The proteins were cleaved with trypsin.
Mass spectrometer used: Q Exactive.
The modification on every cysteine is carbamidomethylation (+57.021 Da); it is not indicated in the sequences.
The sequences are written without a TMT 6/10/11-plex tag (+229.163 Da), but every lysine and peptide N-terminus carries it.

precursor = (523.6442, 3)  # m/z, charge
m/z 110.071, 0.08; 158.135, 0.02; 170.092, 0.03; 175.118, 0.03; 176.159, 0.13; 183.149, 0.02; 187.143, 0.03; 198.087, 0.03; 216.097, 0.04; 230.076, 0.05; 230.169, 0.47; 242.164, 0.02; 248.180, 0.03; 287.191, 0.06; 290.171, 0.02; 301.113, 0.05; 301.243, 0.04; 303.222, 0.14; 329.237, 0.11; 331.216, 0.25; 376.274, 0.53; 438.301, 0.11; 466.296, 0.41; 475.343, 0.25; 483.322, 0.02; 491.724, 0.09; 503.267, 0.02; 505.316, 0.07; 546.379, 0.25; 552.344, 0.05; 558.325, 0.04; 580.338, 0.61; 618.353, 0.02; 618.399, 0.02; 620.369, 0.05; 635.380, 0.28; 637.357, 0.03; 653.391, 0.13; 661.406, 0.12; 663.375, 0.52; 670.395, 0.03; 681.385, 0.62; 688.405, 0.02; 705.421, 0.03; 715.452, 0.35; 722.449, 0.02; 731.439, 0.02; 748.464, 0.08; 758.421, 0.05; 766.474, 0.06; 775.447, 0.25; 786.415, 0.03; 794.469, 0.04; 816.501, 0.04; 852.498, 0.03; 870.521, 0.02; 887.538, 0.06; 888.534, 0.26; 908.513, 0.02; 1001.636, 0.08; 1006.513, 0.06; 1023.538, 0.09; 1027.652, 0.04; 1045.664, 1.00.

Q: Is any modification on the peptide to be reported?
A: Nope.

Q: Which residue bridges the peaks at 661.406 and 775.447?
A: The residue matching the gap of 114.041 is asparagine (N), residue mass 114.043.

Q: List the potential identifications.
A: VHNTINDAVK
ID confidence: 99%

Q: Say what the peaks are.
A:
- b4, 681.385
- b3, 580.338
- y1, 376.274
- b4-H2O, 663.375
- intact tag, 230.169
- b2, 466.296
- y6, 888.534
- y3, 546.379
- y5, 775.447
- y2, 475.343
- a4, 653.391
- y4, 661.406
- b1, 329.237
- a2, 438.301
- b7, 1023.538
- imm H, 110.071
- a5, 766.474
- b7-NH3, 1006.513
- int. ND, 230.076
- a3, 552.344
- y5-NH3, 758.421
- int. NDA, 301.113
- b5, 794.469
- a1, 301.243
- int. NT, 216.097
- int. NT-H2O, 198.087
- b6, 908.513
- y6-H2O, 870.521
- b7-H2O++, 503.267

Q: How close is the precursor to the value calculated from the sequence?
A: The error is +1.3 ppm, given a calculated m/z of 523.6435.

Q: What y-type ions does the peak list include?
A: y1, y2, y3, y4, y5 and y6.

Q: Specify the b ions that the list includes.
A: b1, b2, b3, b4, b5, b6 and b7.